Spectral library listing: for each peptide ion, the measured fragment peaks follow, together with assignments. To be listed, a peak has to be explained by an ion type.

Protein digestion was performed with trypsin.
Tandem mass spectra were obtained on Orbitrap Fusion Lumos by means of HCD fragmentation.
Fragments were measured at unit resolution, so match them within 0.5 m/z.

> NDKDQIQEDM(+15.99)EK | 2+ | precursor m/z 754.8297
341.3 100 b3-NH3
423.3 11 y3
455.2 6 b4-H2O
456.2 8 b4-NH3
473.3 14 b4
538.3 9 y4
584.3 8 b5-NH3
601.3 8 b5
640.5 18 y10^2+
667.3 14 y5
714.5 31 b6
715.5 12 b6 iso1
746.2 17 precursor-H2O^2+
777.4 5 y6-H2O
778.3 9 y6-NH3
795.4 16 y6
796.4 7 y6 iso1
908.5 9 y7
1019.5 8 y8-NH3
1036.5 8 y8
1151.6 20 y9
1152.5 10 y9 iso1
Certainty: 99%

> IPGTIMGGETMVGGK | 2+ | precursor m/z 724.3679
243.1 35 y3-H2O
261.2 35 y3
351.1 29 b4-H2O
369.3 40 b4
482.3 14 b5
592.4 14 y6
668.0 100 y14^2+
778.3 12 y8
835.4 56 y9
836.5 22 y9 iso1
966.5 61 y10
967.5 27 y10 iso1
1079.6 23 y11
1080.6 12 y11 iso1
1180.7 11 y12
1237.6 27 y13
1238.6 19 y13 iso1
Certainty: 99%

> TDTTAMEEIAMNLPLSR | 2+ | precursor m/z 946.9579
175.0 32 y1
262.1 100 y2
472.2 50 y4 or b5-H2O
585.3 35 y5
830.5 39 y7
901.6 90 y8
902.6 41 y8 iso1
1014.6 45 y9
1143.7 37 y10
1272.8 40 y11
1403.8 46 y12
Certainty: 99%